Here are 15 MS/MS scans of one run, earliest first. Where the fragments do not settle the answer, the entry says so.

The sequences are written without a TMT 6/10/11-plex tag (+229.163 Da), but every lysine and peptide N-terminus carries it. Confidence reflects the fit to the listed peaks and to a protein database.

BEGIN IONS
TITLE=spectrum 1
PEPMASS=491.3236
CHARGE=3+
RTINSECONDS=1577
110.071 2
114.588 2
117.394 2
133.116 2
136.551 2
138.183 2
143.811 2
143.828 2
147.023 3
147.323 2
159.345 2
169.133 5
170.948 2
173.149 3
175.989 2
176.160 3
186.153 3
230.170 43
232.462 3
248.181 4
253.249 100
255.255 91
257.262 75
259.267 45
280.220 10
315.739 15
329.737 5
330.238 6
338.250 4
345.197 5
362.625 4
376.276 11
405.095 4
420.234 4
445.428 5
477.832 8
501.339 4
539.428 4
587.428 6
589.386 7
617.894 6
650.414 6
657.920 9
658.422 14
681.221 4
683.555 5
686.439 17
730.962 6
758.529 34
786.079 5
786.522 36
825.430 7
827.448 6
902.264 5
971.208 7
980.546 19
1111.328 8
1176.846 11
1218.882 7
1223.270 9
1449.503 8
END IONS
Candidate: KAQPVNK 0.65
Precursor neutral mass: 1470.949 Da
Labelled peaks:
tag ion	230.170
b2²⁺	329.737
y1	376.276
b1	587.428
y3	589.386
y4	686.439
a3	758.529
b3	786.522

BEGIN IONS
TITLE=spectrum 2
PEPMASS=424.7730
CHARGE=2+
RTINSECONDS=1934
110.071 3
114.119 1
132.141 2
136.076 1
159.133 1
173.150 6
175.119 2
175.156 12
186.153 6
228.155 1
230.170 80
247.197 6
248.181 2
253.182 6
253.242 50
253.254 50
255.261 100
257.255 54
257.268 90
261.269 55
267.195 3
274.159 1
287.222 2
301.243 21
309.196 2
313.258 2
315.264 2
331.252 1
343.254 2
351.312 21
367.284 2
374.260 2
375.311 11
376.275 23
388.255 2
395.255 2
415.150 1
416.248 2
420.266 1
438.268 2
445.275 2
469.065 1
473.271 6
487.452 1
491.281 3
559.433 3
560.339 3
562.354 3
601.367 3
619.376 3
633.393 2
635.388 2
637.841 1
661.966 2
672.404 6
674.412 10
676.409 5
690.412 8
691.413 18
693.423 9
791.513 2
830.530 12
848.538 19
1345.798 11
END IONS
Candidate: unidentified
Precursor neutral mass: 847.531 Da

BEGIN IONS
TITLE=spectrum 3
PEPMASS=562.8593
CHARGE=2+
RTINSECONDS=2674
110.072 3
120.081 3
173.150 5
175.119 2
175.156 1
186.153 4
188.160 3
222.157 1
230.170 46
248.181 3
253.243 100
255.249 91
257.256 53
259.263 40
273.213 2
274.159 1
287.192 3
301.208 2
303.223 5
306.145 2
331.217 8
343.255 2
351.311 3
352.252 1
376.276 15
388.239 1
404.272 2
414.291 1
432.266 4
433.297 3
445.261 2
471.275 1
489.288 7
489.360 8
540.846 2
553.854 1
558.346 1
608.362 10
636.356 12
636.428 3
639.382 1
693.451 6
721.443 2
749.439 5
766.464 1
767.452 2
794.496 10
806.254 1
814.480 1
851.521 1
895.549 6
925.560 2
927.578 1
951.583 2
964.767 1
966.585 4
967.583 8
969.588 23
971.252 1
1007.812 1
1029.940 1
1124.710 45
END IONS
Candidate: unknown
Precursor neutral mass: 1123.704 Da

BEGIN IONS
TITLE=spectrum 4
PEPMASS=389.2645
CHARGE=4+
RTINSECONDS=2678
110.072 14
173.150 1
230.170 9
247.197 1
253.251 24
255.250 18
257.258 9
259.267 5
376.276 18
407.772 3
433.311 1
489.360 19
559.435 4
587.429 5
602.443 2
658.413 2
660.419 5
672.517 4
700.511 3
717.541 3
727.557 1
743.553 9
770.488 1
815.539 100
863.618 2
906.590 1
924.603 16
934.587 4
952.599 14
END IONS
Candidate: KIDHLLK 0.95
Matched intensity: 71%
Precursor neutral mass: 1553.029 Da
Order not shown by the fragments: none
Labelled peaks:
immonium H	110.072
tag ion	230.170
y1	376.276
y2	489.360
a1	559.435
b1	587.429
y3	602.443
a2	672.517
b2	700.511
b3	815.539
a4	924.603
b4-H2O	934.587
b4	952.599

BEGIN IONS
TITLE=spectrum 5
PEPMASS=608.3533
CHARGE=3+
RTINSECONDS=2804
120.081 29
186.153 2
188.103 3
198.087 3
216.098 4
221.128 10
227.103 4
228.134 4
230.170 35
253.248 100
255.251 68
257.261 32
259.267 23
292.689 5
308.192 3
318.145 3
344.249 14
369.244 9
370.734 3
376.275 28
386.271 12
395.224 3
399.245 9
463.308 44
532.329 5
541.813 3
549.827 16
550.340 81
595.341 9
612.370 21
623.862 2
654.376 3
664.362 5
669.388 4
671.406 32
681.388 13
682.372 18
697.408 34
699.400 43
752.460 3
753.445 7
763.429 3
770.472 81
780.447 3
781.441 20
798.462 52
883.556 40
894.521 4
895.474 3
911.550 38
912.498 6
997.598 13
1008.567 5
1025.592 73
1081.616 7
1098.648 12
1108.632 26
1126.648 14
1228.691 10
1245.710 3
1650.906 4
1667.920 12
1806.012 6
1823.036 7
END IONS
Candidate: not identified
Precursor neutral mass: 1822.038 Da

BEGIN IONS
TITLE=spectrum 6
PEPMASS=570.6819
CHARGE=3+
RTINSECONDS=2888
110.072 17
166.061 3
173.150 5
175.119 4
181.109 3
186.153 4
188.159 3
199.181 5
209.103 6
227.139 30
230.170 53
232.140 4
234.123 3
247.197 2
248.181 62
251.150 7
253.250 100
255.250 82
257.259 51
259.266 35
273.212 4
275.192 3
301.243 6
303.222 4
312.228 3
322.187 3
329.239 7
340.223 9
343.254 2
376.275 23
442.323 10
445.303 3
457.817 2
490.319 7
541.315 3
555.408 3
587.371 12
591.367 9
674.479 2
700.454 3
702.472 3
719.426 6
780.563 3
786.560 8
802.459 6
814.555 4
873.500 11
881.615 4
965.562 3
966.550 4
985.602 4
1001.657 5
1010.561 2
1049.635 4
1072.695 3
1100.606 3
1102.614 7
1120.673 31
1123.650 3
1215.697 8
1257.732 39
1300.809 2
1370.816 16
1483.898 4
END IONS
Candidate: ILVYEYIPNK 0.60
Precursor neutral mass: 1709.024 Da
Labelled peaks:
tag ion	230.170
b1	343.254
y1	376.275
y2	490.319
b3	555.408
y3	587.371
y4	700.454
b7	1123.650

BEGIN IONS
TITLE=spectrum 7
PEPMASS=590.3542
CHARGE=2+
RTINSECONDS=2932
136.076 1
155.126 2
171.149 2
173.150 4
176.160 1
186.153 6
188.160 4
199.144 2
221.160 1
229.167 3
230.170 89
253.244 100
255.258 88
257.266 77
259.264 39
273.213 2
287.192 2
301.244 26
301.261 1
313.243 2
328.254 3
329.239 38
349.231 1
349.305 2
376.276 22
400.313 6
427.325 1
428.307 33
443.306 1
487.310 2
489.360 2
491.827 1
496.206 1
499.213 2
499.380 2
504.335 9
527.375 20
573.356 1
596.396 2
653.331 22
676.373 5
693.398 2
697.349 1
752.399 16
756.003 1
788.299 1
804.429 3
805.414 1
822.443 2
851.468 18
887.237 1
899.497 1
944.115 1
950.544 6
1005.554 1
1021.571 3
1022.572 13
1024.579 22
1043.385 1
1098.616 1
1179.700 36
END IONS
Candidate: no reliable match
Precursor neutral mass: 1178.694 Da

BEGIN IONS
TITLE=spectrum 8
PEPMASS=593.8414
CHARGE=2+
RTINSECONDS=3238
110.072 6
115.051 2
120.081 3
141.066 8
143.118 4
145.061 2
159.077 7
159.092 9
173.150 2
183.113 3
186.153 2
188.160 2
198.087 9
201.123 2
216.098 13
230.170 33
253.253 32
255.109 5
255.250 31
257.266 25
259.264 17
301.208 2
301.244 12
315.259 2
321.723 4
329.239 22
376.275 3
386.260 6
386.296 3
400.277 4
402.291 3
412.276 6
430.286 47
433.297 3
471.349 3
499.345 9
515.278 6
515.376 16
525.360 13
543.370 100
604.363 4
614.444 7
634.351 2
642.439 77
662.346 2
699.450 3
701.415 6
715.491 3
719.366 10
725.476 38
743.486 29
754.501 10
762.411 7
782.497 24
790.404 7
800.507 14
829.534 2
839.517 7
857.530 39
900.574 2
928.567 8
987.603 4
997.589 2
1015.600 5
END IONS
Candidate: no confident match
Precursor neutral mass: 1185.668 Da

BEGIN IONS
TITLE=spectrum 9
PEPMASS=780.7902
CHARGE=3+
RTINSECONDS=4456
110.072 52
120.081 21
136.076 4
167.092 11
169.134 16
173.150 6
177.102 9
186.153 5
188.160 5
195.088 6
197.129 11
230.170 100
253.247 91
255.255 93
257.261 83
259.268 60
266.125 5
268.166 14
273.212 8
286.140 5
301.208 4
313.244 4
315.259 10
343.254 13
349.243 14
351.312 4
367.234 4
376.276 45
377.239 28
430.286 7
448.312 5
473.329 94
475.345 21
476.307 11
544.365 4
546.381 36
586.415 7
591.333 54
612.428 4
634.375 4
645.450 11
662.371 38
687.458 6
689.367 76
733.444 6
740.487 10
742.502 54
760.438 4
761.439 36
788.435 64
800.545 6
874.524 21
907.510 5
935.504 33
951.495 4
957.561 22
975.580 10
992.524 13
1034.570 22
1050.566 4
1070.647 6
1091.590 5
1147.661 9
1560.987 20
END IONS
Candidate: unidentified
Precursor neutral mass: 2339.349 Da
A peptide near this m/z would explain some peaks: FVDAVLTIPK (2+, m/z 780.99): y1 376.276, y2 473.329, b2 476.307, y3 586.415, b3 591.333, b4 662.371, y4 687.458, b5 761.439, y5 800.545, b6 874.524

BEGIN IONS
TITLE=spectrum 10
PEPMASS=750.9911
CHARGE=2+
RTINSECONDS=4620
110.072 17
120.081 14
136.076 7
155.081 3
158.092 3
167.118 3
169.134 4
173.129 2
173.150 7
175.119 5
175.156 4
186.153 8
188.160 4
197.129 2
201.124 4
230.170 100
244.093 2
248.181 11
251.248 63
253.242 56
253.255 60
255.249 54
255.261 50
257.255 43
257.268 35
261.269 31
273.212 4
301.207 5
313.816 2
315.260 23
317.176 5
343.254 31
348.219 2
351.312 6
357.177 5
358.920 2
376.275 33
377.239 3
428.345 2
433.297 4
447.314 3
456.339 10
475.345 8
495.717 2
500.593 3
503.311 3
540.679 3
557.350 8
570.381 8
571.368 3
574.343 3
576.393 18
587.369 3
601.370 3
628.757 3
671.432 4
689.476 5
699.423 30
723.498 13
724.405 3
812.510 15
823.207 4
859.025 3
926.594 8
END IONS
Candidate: LLNELLTVK 0.95
Matched intensity: 33%
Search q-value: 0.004
Precursor neutral mass: 1499.968 Da
Order not shown by the fragments: none
Labelled peaks:
tag ion	230.170
a1	315.260
b1	343.254
internal LNE	357.177
y1	376.275
a2	428.345
b2	456.339
y2	475.345
b3	570.381
y3	576.393
a4	671.432
y4	689.476
b4	699.423
b5	812.510

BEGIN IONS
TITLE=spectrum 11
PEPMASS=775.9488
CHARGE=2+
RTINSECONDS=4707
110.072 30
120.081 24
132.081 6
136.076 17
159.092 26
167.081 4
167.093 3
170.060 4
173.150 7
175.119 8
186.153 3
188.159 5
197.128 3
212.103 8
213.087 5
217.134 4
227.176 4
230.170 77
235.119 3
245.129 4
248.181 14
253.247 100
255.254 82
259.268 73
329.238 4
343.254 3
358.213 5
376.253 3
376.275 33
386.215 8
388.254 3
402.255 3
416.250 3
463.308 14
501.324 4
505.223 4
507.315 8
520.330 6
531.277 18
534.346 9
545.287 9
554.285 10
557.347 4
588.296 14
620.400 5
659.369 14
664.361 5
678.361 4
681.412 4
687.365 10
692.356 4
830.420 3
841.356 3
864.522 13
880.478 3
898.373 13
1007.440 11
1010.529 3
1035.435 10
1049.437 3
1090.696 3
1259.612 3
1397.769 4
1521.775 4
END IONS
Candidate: WDGVPFLMK 0.90
Matched intensity: 31%
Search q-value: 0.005
Precursor neutral mass: 1549.883 Da
Order not shown by the fragments: P5-F6
Labelled peaks:
immonium F	120.081
immonium W	159.092
tag ion	230.170
y1	376.275
a1	388.254
b1	416.250
y2	507.315
b2	531.277
b3	588.296
y3	620.400
a4	659.369
b4	687.365
y5	864.522

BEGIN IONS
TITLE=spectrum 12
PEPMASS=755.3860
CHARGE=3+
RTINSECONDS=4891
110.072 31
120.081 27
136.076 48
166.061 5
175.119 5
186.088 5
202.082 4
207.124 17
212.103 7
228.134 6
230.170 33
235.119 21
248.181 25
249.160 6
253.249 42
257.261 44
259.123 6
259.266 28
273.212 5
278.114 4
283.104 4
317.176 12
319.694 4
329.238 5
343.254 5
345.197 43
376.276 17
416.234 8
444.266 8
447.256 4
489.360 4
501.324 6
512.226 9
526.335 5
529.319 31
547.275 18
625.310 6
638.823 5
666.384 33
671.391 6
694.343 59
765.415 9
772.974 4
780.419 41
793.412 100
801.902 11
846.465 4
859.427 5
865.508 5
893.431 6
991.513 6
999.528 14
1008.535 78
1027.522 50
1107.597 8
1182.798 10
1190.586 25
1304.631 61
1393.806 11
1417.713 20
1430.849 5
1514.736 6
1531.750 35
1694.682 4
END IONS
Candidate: unknown
Precursor neutral mass: 2263.136 Da

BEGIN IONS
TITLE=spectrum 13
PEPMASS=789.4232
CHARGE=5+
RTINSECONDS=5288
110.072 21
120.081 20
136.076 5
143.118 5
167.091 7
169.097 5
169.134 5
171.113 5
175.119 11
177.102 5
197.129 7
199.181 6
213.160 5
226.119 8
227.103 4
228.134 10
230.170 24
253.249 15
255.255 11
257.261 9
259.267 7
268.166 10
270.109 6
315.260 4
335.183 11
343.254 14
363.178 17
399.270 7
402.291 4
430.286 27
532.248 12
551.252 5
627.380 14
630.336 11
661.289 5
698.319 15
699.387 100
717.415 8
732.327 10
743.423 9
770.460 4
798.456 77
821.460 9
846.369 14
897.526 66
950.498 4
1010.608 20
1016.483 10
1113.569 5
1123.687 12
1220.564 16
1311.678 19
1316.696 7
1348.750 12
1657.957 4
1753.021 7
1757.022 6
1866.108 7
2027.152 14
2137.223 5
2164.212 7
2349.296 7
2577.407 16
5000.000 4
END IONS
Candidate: not identified
Precursor neutral mass: 3942.080 Da

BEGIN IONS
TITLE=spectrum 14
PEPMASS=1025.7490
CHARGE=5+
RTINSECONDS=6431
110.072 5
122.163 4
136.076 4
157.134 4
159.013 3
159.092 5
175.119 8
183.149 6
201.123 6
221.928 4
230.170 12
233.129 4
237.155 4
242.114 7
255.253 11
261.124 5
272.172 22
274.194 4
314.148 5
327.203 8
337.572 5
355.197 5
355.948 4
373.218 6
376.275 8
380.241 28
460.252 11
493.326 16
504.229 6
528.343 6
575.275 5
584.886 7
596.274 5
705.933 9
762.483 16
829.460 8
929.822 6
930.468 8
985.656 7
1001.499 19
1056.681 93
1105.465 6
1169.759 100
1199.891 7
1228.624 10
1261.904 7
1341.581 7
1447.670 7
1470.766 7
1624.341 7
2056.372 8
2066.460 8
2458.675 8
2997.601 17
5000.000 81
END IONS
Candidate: none found
Precursor neutral mass: 5123.709 Da

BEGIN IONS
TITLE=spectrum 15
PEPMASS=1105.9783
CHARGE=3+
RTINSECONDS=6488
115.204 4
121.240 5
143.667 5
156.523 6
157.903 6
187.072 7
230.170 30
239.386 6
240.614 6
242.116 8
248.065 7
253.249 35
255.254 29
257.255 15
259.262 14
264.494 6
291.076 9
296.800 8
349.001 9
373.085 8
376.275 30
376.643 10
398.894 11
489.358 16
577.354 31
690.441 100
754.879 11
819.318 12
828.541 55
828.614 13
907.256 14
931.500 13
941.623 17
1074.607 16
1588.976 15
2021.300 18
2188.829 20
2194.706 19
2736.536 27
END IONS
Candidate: TVFIPTGESLTSENISALIATLPLEIK 0.90
Matched intensity: 44%
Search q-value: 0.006
Precursor neutral mass: 3314.913 Da
Order not shown by the fragments: T1-F3, P5-E8, S9-T21, P23-E25
Labelled peaks:
tag ion	230.170
y1	376.275
y2	489.358
b3	577.354
b4	690.441
y5	828.541
y6	941.623
b8	1074.607

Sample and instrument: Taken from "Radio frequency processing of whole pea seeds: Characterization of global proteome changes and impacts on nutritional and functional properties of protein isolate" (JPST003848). In terms of species, the sample is from Lathyrus oleraceus subsp. oleraceus. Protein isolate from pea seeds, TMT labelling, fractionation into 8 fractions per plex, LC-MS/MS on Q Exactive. Recorded for this sample: material: seed protein isolate. Proteolysis was carried out with trypsin. Instrument of acquisition: Q Exactive.